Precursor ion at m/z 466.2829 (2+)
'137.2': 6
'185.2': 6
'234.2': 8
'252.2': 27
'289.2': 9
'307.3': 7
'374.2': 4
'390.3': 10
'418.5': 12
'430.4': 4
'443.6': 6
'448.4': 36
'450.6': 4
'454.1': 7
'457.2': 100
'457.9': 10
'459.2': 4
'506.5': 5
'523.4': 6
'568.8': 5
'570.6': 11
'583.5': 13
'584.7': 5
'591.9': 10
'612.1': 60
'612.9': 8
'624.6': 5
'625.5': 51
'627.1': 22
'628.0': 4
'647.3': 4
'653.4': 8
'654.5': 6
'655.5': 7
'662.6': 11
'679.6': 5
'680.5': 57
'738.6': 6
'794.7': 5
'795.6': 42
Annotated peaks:
252.2,y(2)+
625.5,y(5)+
738.6,y(6)+
795.6,y(7)+
307.3,b(3)+
680.5,b(6)+
137.2,y(1)-H2O+
234.2,y(2)-H2O+
289.2,b(3)-H2O+
662.6,b(6)-H2O+
457.2,precursor-H2O++
What it could be: {"K[Label:13C(6)15N(2)]GIPFEPK[Label:13C(6)15N(2)]": "confident"}
Formula: C32[13C]12H70N6[15N]4O11; Intensity explained: 52%; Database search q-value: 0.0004; Protein match: Lipid II isoglutaminyl synthase (glutamine-hydrolyzing) subunit GatD (gatD, A0A0H3JN63); Location: 211-218; Organism: Staphylococcus aureus; Neutral mass: 930.551 Da; Stretches of unproven order: P4-E6, P7-K8

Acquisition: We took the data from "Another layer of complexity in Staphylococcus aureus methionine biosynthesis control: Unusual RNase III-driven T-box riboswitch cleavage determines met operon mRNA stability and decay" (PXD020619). The sample derives from Staphylococcus aureus subsp. aureus str. Newman. The peptides come from proteins digested with trypsin. Acquired with CID fragmentation. Fragments were measured at unit resolution, so match them within 0.5 m/z.